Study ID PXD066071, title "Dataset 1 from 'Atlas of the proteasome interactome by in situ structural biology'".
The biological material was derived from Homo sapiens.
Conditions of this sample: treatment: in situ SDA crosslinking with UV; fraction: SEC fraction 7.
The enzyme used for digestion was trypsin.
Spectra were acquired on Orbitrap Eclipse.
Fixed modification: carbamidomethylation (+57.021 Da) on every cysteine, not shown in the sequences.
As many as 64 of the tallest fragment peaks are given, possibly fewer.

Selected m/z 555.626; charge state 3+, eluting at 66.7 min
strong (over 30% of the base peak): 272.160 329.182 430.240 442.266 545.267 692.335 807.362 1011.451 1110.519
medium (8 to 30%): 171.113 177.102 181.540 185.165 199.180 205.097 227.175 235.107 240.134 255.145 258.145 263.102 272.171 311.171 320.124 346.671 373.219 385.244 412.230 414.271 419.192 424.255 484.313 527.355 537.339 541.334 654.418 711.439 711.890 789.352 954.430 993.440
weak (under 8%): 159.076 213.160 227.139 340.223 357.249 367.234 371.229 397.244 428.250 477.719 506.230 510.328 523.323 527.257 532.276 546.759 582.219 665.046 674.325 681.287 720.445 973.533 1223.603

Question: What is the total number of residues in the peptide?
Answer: Residues: 16.

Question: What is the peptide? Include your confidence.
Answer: GISALIVGFDFDGTPR [99%]

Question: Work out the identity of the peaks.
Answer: {"int. SA": 159.076, "b2": 171.113, "int. GF-CO": 177.102, "int. IV-CO": 185.165, "int. LI-CO": 199.180, "int. GF": 205.097, "int. IV": 213.160, "int. LI": 227.175, "int. FD-CO": 235.107, "b3-H2O": 240.134, "y2-NH3": 255.145, "b3": 258.145, "int. FD": 263.102, "int. ISA": 272.160, "y2": 272.171, "b4-H2O": 311.171, "int. GFD": 320.124, "b4": 329.182, "y6²⁺": 346.671, "y3": 373.219, "int. ISAL": 385.244, "y4-H2O": 412.230, "a5": 414.271, "int. VGFD": 419.192, "b5-H2O": 424.255, "y4": 430.240, "b5": 442.266, "y8²⁺": 477.719, "y9²⁺": 506.230, "y5-H2O": 527.257, "b6-H2O": 537.339, "y5": 545.267, "y10-H2O²⁺": 546.759, "b7": 654.418, "y6-H2O": 674.325, "y6": 692.335, "b8": 711.439, "y7-H2O": 789.352, "y7": 807.362, "y8": 954.430, "b10": 973.533, "y9-H2O": 993.440, "y9": 1011.451, "y10": 1110.519, "y11": 1223.603}

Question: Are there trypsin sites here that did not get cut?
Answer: No missed cleavages.

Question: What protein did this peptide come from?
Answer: Proteasome subunit alpha type-7 (PSMA7, O14818), residues 128 to 143.

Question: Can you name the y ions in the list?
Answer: y2, y3, y4, y5, y6, y7, y8, y9, y10 and y11.

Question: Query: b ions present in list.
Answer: b2, b3, b4, b5, b7, b8 and b10.